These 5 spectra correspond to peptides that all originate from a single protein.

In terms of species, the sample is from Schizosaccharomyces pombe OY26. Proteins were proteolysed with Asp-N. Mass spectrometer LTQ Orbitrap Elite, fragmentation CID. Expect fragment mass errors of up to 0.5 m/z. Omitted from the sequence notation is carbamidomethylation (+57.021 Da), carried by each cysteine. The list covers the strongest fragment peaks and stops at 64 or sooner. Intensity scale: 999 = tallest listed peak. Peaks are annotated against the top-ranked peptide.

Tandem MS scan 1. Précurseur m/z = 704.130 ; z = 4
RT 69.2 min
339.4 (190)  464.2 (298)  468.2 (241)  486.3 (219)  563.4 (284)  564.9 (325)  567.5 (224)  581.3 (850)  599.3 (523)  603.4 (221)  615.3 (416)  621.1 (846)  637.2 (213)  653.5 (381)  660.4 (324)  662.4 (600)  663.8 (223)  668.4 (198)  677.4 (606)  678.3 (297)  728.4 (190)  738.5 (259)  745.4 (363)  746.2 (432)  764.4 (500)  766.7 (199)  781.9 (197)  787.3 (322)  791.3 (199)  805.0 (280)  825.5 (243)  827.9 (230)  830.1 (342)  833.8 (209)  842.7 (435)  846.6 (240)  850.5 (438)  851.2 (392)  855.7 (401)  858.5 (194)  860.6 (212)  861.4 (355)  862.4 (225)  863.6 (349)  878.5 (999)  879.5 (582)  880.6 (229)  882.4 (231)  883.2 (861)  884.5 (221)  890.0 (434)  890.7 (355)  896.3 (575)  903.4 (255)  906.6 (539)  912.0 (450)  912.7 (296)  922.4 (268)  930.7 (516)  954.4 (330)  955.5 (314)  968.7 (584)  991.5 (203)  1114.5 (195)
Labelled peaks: y(5) = 677.4, y(5)(2+) = 339.4, y(6) +S = 764.4, y(7) +N = 878.5, y(8) +L = 991.5, y(10)(2+) +TL = 603.4, y(13)(2+) +KGV = 745.4, y(15)(2+) +PL = 850.5, y(16)(2+) +C = 930.7, y(17)(3+) +E = 663.8, y(20)(3+) +EQI = 787.3, y(21)(3+) +K = 830.1, b(8) = 825.5, b(9) +E = 954.4, b(10) +C = 1114.5, b(15)(2+) = 805.0, b(16)(2+) +T = 855.7, b(17)(2+) +L = 912.0, b(18)(2+) +L = 968.7, b(24)(3+) = 890.0, y(4)-17 = 563.4, y(15)(3+) or b(6)-17 = 567.5, y(5) M+1 = 678.3, y(7) M+1 = 879.5
First choice: PAGTKEQIECPLKGVTLLNSPRYNK [high]

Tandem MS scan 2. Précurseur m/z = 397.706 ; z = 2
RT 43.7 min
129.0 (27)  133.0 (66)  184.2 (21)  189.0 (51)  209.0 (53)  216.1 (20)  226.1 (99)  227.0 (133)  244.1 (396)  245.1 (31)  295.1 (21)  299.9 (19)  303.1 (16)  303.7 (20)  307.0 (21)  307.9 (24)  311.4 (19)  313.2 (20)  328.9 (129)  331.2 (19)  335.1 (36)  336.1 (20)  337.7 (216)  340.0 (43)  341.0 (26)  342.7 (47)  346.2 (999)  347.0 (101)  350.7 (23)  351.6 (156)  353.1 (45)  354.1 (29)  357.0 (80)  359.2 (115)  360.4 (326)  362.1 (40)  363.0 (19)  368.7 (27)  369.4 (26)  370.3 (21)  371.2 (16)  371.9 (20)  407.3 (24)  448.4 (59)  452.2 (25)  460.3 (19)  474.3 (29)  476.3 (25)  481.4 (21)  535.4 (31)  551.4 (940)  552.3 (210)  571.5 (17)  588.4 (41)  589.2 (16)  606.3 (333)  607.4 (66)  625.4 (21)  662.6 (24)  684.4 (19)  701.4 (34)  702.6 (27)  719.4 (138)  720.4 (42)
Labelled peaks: y(5) = 551.4, b(2) +DQ = 244.1, b(3) +Y = 407.3, b(4) +K = 535.4, b(5) +A = 606.3, b(6) +I = 719.4, b(6)(2+) = 360.4, b(2)-18 = 226.1, b(2)-17 = 227.0, b(5)-18 = 588.4, b(6)-18 = 701.4, y(5) M+1 = 552.3, b(5) M+1 = 607.4, b(6) M+1 = 720.4
First choice: DQYKAIG [high]

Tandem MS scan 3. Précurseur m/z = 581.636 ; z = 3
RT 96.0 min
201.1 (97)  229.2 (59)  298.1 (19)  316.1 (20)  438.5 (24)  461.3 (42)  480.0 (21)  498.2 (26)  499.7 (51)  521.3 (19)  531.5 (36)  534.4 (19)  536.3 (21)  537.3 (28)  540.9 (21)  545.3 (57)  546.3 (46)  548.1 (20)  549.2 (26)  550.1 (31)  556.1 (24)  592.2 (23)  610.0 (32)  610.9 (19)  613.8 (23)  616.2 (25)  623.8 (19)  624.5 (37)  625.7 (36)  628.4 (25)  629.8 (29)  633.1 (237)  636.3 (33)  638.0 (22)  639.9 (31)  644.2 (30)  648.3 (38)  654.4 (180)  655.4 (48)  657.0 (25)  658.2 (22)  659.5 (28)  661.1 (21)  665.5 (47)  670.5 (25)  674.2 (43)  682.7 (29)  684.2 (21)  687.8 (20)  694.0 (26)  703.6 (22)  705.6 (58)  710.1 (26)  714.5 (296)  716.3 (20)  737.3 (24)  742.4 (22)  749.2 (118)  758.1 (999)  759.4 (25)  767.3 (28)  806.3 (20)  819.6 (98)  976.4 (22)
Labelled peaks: y(6) = 654.4, y(7) +L = 767.3, y(11)(2+) = 633.1, y(12)(2+) +Y = 714.5, y(13)(2+) +S = 758.1, b(2) +DL = 229.2, b(3) +S = 316.1, b(5) +YI = 592.2, b(8) +KQQ = 976.4, b(14)(2+) = 819.6, y(6)-18 = 636.3, y(13)-18(2+) = 749.2, a(2) = 201.1, y(6) M+1 = 655.4
First choice: DLSYIKQQLSEFGKS [high]

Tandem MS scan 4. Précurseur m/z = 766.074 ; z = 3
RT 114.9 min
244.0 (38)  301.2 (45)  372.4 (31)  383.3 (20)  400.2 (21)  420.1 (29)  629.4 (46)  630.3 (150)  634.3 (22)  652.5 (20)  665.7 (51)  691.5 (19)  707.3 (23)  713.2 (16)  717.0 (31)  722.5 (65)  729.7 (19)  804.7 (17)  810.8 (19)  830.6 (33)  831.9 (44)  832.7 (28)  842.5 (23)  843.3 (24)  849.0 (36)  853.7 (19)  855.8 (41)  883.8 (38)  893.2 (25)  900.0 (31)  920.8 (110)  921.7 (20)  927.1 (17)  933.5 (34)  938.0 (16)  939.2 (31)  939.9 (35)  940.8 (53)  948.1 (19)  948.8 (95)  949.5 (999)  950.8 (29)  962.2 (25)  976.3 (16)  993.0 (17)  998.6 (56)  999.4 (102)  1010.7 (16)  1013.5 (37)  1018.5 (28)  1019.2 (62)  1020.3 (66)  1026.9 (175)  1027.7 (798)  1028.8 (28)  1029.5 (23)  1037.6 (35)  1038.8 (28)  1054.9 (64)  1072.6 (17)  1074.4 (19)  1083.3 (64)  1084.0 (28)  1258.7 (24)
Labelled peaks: y(4) = 420.1, y(6) +TL = 634.3, y(16)(2+) = 842.5, y(18)(2+) +GV = 920.8, y(19)(2+) +G = 948.8, y(20)(2+) +V = 998.6, y(21)(2+) +G = 1026.9, b(2) +DQ = 244.0, b(3) +G = 301.2, b(4) +V = 400.2, b(17)(2+) = 831.9, b(19)(2+) +TL = 939.2, b(20)(2+) +C = 1019.2, b(22)(2+) +AG = 1083.3
First choice: DQGVGGVLISVAKGHLMTLCAGL [high]

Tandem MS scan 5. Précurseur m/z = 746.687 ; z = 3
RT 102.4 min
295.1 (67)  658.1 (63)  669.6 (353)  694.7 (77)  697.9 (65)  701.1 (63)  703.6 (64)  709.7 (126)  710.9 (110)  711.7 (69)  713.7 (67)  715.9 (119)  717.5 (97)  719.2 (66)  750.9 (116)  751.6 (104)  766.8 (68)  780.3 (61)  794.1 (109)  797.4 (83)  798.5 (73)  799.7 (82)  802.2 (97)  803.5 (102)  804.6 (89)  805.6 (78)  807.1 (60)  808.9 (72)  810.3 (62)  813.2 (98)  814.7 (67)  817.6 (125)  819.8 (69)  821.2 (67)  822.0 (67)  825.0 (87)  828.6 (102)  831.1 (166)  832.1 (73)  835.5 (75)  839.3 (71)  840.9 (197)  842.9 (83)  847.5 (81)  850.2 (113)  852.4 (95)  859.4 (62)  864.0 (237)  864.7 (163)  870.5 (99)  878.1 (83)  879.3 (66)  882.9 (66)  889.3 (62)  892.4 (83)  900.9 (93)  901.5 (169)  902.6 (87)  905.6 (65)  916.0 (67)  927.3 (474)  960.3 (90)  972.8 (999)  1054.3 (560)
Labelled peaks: y(2) +YL = 295.1, y(7) = 901.5, b(8) = 905.6, b(11)(2+) +IYR = 669.6, b(12)(2+) +Y = 750.9, b(13)(2+) +P = 799.7, b(14)(2+) +E = 864.0, b(15)(2+) +G = 892.4, b(16)(2+) +C = 972.8, b(17)(2+) +Y = 1054.3, y(7) M+1 = 902.6
First choice: DAIKQFSDIYRYPEGCYL [high]

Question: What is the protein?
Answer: NAD-dependent malic enzyme (mae2, P40375).

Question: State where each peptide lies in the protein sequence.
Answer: PAGTKEQIECPLKGVTLLNSPRYNK (2-26), DQYKAIG (60-66), DAIKQFSDIYRYPEGCYL (109-126), DLSYIKQQLSEFGKS (132-146), DQGVGGVLISVAKGHLMTLCAGL (165-187).

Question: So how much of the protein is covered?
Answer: That is 88 of 565 residues, so 16%.